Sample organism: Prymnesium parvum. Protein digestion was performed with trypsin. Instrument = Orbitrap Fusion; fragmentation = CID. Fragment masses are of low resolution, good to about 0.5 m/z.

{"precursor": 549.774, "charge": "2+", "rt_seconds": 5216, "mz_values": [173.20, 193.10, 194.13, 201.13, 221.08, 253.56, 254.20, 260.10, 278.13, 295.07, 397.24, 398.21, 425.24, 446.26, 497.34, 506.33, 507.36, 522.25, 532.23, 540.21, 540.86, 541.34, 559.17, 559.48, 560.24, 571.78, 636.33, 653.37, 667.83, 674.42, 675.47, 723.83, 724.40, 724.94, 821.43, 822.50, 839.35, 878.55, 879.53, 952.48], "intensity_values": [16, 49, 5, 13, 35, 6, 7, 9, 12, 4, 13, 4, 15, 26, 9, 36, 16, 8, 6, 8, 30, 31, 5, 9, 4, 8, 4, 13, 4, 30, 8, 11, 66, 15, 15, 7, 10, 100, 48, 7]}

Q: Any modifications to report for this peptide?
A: No, none.

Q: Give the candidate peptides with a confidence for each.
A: GYGFDIGEIK [0.99]

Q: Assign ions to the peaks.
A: 193.10 = a2 | 221.08 = b2 | 260.10 = b3-H2O | 278.13 = b3 | 397.24 = a4 | 425.24 = b4 | 446.26 = y4 | 522.25 = b5-H2O | 540.21 = b5 | 540.86 = prec-H2O(2+) | 559.48 = y5 | 636.33 = b6-NH3 | 653.37 = b6 | 674.42 = y6 | 675.47 = y6 13C | 821.43 = y7 | 822.50 = y7 13C | 839.35 = b8 | 878.55 = y8 | 879.53 = y8 13C | 952.48 = b9

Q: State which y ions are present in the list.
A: y4, y5, y6, y7 and y8.

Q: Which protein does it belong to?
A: Glutathione reductase (AB1Y20_022870, A0AB34JC49), residues 104 to 113.

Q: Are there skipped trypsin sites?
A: No.

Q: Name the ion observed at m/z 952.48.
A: The m/z 952.48 peak is b9, meaning the first 9 residues (GYGFDIGEI), charge 1+.